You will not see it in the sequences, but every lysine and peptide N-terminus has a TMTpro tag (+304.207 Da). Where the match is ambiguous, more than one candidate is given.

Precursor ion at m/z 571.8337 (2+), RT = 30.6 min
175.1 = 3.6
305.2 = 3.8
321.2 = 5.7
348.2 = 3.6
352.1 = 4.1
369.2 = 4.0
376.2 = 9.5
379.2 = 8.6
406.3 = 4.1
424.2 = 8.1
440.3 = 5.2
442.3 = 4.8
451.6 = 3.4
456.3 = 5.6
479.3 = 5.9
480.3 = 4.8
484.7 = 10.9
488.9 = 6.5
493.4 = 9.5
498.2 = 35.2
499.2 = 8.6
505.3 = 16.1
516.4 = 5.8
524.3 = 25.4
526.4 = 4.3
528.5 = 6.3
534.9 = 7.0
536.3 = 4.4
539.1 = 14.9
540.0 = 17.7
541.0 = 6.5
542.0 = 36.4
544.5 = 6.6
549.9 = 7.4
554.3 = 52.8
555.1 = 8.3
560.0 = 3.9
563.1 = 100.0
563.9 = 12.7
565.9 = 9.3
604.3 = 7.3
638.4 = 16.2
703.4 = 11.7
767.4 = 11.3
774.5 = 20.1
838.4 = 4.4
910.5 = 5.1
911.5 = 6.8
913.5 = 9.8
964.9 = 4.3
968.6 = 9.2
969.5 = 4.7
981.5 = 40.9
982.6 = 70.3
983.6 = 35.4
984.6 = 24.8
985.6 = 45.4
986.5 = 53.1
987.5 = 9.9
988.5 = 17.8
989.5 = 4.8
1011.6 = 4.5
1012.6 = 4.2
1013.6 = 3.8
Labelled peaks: 175.1 -> y1; 369.2 -> y3; 440.3 -> y4; 638.4 -> y6; 767.4 -> y7; 376.2 -> b1; 505.3 -> b2; 604.3 -> b3; 703.4 -> b4; 774.5 -> b5; 911.5 -> b6; 968.6 -> b7; 484.7 -> b7^2+; 352.1 -> y3-NH3; 348.2 -> a1; 563.1 -> precursor-H2O^2+; 969.5 -> b7 13C
Candidate sequences:
* AEVVAHGR - firm
Formula: C43[13C]7H84N14[15N]2O14 | Explained intensity: 26% | Bond coverage: 7 of 7 | Measured neutral mass: 1141.653 Da

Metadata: Peptides were generated by digestion with trypsin. The instrument in this experiment was Orbitrap Fusion Lumos; ions were fragmented by CID. The fragment scans are low resolution (about ±0.5 m/z).